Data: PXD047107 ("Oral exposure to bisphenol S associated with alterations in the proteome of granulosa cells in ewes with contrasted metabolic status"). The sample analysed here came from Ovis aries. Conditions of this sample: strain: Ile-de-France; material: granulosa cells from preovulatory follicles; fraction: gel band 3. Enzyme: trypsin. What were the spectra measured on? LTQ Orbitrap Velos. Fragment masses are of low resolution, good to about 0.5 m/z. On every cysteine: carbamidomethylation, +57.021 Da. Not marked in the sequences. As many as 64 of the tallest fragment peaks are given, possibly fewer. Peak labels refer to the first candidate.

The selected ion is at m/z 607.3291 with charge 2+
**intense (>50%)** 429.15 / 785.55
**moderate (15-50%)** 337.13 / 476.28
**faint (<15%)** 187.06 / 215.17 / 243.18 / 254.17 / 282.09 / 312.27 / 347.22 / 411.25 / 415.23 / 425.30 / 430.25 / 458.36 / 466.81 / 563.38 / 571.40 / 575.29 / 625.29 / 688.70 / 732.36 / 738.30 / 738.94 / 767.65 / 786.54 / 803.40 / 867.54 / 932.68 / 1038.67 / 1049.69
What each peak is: 347.22 -> y_3, 476.28 -> y_4, 785.55 -> y_7, 466.81 -> y_8++, 282.09 -> b_3, 429.15 -> b_4, 625.29 -> b_6, 738.30 -> b_7, 867.54 -> b_8, 254.17 -> a_3, 430.25 -> b_4 13C, 786.54 -> y_7 13C
Proposed sequence: [Gln->pyro-Glu]-QGLM[Oxidation]PVLESLK
Reliability: confident, 99%
Theoretical neutral mass: 1212.6424 Da; Precursor mass error: +1.0 ppm; Intensity explained: 82%; Protein match: Apolipoprotein A1 (APOA1, A0AC11CS51); Position in protein: 223-233; Protein's organism: Ovis aries; Order taken from the database: Q1-L3, P5-V6, S9-K11